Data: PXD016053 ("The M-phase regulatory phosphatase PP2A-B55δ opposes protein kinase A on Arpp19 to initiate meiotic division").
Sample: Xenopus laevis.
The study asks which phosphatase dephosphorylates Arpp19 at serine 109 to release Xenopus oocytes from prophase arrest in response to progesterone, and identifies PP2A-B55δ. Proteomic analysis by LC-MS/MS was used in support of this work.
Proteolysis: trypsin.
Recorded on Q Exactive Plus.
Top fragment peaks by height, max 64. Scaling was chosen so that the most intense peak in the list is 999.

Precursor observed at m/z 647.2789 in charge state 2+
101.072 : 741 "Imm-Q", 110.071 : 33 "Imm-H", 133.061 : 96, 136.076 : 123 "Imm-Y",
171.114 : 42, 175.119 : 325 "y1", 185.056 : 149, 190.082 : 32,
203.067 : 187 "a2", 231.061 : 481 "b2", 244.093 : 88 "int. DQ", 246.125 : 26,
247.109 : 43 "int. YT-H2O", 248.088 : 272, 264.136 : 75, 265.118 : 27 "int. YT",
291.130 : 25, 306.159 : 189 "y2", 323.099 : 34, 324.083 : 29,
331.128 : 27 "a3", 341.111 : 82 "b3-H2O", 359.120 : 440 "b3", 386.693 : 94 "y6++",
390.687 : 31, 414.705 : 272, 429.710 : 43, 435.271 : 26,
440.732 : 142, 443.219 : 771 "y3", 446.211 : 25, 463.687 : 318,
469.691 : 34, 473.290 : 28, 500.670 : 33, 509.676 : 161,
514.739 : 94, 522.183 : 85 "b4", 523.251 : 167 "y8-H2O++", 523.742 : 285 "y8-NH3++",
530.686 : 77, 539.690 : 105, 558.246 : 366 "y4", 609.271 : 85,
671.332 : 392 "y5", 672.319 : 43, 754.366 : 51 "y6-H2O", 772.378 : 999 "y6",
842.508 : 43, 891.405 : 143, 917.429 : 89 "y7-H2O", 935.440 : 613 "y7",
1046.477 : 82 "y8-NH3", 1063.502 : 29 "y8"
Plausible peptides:
- DDQYTLDHMR - confident
Modified residues: none | Error: -1.8 ppm | Explained intensity: 73% | Bonds covered: 8 of 9 | Neutral mass: 1292.543 Da